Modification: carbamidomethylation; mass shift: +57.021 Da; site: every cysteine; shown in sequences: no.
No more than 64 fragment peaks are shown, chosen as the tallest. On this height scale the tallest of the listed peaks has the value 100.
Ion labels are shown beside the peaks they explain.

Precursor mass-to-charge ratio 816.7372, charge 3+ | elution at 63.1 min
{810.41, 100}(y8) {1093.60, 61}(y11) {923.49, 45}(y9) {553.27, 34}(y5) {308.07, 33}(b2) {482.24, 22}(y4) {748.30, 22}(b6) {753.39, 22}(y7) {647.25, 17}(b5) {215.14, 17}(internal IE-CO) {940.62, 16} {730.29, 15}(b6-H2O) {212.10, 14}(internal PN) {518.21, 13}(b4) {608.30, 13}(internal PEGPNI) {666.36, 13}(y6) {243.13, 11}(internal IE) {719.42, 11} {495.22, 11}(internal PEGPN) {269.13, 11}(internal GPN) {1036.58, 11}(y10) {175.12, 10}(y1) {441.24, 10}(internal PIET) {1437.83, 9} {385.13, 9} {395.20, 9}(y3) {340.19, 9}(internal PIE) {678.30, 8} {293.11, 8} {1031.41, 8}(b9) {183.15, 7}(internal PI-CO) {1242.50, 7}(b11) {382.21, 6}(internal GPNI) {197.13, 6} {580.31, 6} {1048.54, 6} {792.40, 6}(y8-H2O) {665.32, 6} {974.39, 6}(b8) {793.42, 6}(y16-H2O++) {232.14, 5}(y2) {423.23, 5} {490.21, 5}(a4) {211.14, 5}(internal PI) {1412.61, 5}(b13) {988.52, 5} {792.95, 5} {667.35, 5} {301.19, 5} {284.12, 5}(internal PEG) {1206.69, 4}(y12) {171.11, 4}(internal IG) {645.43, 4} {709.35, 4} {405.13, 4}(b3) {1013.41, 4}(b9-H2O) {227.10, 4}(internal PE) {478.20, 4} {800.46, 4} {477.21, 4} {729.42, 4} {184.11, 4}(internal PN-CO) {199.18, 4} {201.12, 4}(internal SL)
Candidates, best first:
1. M[+15.9949]CPIETPEGPNIGLIGSLASYGR (0.99)
Modifications: oxidation on M1
Elemental formula: C105H170N28O35S2
Theoretical neutral mass: 2447.1825 Da
Bond coverage: 19 of 22
Protein match: DNA-directed RNA polymerase subunit beta (rpoB, A0ABY6IC83)
Location: 469-491

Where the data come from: Species of origin: Streptomyces peucetius subsp. caesius. Proteins were proteolysed with trypsin. The peptide ions were fragmented by HCD; the mass spectrometer was Q Exactive HF.